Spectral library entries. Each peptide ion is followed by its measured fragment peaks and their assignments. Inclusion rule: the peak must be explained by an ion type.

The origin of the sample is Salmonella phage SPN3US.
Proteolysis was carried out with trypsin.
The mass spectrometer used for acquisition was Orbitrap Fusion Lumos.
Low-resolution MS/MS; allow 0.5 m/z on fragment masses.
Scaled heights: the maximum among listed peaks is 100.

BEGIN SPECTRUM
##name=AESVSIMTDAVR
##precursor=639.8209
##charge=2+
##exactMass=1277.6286
# MZ	rel_int	assignment
173.1	33	a2
175.2	15	y1
183.2	14	b2-18
201.1	44	b2
256.1	7	y2-18
270.2	39	b3-18
274.2	8	y2
288.2	28	b3
345.3	18	y3
369.2	13	b4-18
456.3	7	b5-18
460.3	8	y4
561.3	22	y5
631.0	10	precursor-18^2
692.4	56	y6
805.5	34	y7
892.5	100	y8
893.6	11	y8 M+1
991.6	12	y9
1078.6	29	y10
1079.6	7	y10 M+1
END SPECTRUM
Confidence: secure